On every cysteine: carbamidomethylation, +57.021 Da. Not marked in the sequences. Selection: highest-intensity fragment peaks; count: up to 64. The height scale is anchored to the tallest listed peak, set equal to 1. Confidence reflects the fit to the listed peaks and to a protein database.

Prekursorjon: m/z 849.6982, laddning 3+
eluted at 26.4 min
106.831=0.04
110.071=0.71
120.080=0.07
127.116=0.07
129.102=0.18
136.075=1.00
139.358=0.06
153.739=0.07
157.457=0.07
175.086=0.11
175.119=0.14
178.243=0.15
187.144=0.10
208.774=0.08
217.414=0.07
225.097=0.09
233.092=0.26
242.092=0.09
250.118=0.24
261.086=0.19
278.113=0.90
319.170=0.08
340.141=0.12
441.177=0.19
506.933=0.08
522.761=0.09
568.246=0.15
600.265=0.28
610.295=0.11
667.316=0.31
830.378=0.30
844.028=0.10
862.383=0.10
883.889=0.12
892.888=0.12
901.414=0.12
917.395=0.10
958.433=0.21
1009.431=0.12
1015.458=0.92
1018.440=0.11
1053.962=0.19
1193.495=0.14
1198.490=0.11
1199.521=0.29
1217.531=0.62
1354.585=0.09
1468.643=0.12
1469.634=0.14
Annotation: 175.119 (y1), 319.170 (y3), 610.295 (y6), 667.316 (y7), 830.378 (y8), 901.414 (y9), 958.433 (y10), 1015.458 (y11), 1217.531 (y12), 1354.585 (y13), 1468.643 (y14), 892.888 (y18++), 1018.440 (y21++), 1053.962 (y22++), 278.113 (b2), 441.177 (b3), 1193.495 (b12), 1199.521 (y12-H2O), 600.265 (y12-H2O++), 883.889 (y18-H2O++), 1009.431 (y21-H2O++), 261.086 (b2-NH3), 250.118 (a2), 844.028 (precursor-NH3+++), 225.097 (int HS), 340.141 (int HW[Oxidation]), 110.071 (immonium H), 120.080 (immonium F), 136.075 (immonium Y), 1469.634 (y14 13C)
Peptide: YNYAGGHSGTANHW[Oxidation]GGAYGGSFGSR
ID confidence: probable, 90%
Modifications: oxidation on W14
Elemental formula: C111H147N35O36
Monoisotopic mass: 2546.0748 Da
Precursor mass error: -0.8 ppm
Bonds covered: 15 of 24
Precursor neutral mass: 2546.073 Da

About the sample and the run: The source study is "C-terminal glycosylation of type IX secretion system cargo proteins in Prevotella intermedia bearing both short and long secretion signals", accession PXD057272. Material from Prevotella intermedia ATCC 25611 = DSM 20706 was analysed. The sample: strain: ATCC 25611; medium: brain-heart infusion and tryptic soy broth with hemin, vitamin K and cysteine; time: 24 h growth. Digestion of the proteins employed trypsin. Run on Orbitrap Fusion Lumos.